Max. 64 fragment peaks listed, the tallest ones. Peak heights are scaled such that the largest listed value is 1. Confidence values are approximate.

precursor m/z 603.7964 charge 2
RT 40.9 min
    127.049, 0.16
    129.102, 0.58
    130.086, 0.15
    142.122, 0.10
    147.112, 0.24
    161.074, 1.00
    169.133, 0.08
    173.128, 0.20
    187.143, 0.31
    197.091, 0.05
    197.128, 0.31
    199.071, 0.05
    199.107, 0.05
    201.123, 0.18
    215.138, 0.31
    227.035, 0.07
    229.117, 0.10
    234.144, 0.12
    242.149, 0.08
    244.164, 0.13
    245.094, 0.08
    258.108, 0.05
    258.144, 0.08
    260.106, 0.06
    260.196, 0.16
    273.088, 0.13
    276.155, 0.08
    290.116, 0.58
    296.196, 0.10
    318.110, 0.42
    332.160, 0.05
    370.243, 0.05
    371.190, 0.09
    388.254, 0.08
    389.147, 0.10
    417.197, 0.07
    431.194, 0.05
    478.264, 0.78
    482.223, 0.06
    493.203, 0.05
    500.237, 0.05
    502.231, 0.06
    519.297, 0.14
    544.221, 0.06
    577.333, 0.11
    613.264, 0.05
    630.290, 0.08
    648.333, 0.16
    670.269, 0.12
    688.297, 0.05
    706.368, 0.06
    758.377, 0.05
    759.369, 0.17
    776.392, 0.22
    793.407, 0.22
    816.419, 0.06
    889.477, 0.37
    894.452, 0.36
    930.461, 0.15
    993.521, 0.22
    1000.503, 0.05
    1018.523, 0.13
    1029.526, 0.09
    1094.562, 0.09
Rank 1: [Carbamidomethyl]-MELQEMQLK
P(correct): 45%
Could also be: [Carbamidomethyl]-MEIQEMQLK (prob. 45%); something unlisted (prob. 10%)
Neutral mass: 1205.578 Da
Fragment matches under the best match: 147.11 -> y(1)+; 260.20 -> y(2)+; 388.25 -> y(3)+; 519.30 -> y(4)+; 648.33 -> y(5)+; 776.39 -> y(6)+; 889.48 -> y(7)+; 1018.52 -> y(8)+; 318.11 -> b(2)+; 431.19 -> b(3)+; 688.30 -> b(5)+; 129.10 -> y(1)-H2O+; 130.09 -> y(1)-NH3+; 370.24 -> y(3)-H2O+; 758.38 -> y(6)-H2O+; 759.37 -> y(6)-NH3+; 1000.50 -> y(8)-H2O+; 161.07 -> a(1)+; 290.12 -> a(2)+; 371.19 -> int. ELQ; 389.15 -> int. QEM; 500.24 -> int. ELQE; 502.23 -> int. LQEM

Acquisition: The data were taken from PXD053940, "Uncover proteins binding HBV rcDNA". Taxonomy: Homo sapiens. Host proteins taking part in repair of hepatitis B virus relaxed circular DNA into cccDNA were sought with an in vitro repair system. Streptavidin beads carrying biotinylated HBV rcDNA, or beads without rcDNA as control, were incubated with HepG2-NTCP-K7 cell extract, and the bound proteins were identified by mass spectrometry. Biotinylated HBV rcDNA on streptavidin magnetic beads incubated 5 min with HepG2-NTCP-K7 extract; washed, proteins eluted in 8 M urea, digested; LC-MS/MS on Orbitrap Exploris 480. Experimental condition: strain: HepG2-NTCP-K7; material: cell extract; time: 5 min; extract: streptavidin bead pull-down, urea elution. Cleavage enzyme: trypsin. Precursors were fragmented using HCD; instrument: Orbitrap Exploris 480.